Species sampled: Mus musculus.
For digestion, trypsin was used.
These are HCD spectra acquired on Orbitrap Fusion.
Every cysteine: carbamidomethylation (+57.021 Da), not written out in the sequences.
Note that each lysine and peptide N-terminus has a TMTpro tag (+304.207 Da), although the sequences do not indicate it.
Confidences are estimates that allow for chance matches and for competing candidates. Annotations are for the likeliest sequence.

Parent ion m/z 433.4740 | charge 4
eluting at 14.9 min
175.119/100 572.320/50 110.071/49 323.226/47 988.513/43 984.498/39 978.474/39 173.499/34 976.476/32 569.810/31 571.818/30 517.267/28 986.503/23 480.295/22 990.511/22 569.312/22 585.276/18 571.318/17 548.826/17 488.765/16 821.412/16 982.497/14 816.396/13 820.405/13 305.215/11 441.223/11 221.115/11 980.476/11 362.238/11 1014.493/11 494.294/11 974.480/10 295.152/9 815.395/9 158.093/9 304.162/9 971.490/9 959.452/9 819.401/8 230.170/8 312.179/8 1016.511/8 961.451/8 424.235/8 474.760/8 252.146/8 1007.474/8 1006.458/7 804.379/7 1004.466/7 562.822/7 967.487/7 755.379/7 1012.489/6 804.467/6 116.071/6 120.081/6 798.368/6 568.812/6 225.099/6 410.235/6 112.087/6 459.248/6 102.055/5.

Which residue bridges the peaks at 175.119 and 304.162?
The separation is 129.043, consistent with glutamate (E) at residue mass 129.043.

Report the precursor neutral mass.
1729.867 Da, where the mass equals 4 times (m/z − 1.00728).

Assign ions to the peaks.
175.119 y1 +R
304.162 y2 +E
441.223 y3 +H
221.115 y3++
585.276 y5 +GS
755.379 y7 +GL
424.235 b5++
517.267 b7++ +EG
158.093 y1-NH3
102.055 Imm-E
110.071 Imm-H
112.087 Imm-R-NH3
305.215 intact tag

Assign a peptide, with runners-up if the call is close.
DREAAEGLGSHER (almost certain)

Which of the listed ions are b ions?
b5 and b7.

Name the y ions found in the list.
y1, y2, y3, y5 and y7.